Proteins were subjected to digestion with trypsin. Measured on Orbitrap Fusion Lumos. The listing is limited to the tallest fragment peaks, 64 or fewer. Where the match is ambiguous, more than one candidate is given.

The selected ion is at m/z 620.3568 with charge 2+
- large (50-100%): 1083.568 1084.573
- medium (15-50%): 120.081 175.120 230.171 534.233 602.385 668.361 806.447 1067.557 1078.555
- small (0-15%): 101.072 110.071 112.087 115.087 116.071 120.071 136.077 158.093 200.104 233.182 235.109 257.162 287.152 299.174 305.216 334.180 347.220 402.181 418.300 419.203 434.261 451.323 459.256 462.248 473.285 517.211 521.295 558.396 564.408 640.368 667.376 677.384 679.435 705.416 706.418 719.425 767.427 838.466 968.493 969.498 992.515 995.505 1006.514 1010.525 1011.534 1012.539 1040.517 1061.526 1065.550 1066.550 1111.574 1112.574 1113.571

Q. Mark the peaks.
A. 175.120: y1 +R, 473.285: y4 +AQV, 719.425: y6 +FV, 806.447: y7 +S, 434.261: b1 +(+304.21)-E, 521.295: b2 +S, 668.361: b3 +F, 767.427: b4 +V, 838.466: b5 +A, 158.093: y1-NH3, 257.162: y2-NH3, 640.368: a3, 299.174: int VAQ, 334.180: int SFV, 101.072: immonium Q, 112.087: immonium R-NH3, 120.081: immonium F, 305.216: cleaved tag

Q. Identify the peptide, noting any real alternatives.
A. (+304.21)-ESFVAQVR
Match probability: 99%

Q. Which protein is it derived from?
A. Serine/threonine-protein kinase WNK1 (Wnk1, P83741), residues 1170 to 1177.

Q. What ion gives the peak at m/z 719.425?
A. The identity of the m/z 719.425 peak is y6: the last 6 residues (FVAQVR), charge 1+.